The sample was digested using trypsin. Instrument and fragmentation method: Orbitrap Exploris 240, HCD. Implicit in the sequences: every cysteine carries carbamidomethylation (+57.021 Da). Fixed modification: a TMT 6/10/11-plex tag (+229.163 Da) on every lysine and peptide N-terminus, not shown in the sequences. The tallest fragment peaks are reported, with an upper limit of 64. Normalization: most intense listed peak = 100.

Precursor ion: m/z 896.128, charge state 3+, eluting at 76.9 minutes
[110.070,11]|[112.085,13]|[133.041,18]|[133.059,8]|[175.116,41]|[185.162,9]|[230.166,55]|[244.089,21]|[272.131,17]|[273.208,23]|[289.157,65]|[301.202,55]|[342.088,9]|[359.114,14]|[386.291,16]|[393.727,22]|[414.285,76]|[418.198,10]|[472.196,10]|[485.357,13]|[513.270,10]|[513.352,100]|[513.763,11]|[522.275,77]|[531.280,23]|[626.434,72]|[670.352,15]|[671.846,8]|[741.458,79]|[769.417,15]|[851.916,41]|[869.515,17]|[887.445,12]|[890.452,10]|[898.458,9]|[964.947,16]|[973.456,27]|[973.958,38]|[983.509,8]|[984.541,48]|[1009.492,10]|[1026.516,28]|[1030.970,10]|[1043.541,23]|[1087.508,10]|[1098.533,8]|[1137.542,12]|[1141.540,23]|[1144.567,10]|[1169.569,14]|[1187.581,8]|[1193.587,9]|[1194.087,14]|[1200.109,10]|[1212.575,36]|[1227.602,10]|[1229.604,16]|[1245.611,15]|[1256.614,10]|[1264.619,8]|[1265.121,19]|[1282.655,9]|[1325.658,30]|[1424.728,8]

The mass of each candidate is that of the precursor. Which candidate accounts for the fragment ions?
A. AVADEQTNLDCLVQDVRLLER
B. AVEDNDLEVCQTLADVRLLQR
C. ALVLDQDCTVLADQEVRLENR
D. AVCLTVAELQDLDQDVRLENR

C = ALVLDQDCTVLADQEVRLENR.

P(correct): 99%
Peaks accounted for:
175.116  y1
289.157  y2
418.198  y3
531.280  y4
393.727  y6++
1043.541  y8
522.275  y8++
1229.604  y10
671.846  y11++
851.916  y14++
973.456  y16++
1030.970  y17++
1087.508  y18++
1193.587  y20++
301.202  b1
414.285  b2
513.352  b3
626.434  b4
741.458  b5
869.515  b6
984.541  b7
1144.567  b8
1245.611  b9
272.131  y2-NH3
513.270  y4-H2O
670.352  y5-NH3
769.417  y6-NH3
898.458  y7-NH3
1026.516  y8-NH3
513.763  y8-NH3++
1141.540  y9-NH3
1212.575  y10-NH3
1325.658  y11-NH3
1424.728  y12-NH3
964.947  y16-NH3++
1227.602  b9-H2O
273.208  a1
386.291  a2
485.357  a3
890.452  p-NH3+++
244.089  internal DQ
359.114  internal DQD
472.196  internal LDQD
112.085  R-NH3 immonium
133.041  C(cam) immonium
230.166  intact tag
973.958  y16++ 13C
1194.087  y20++ 13C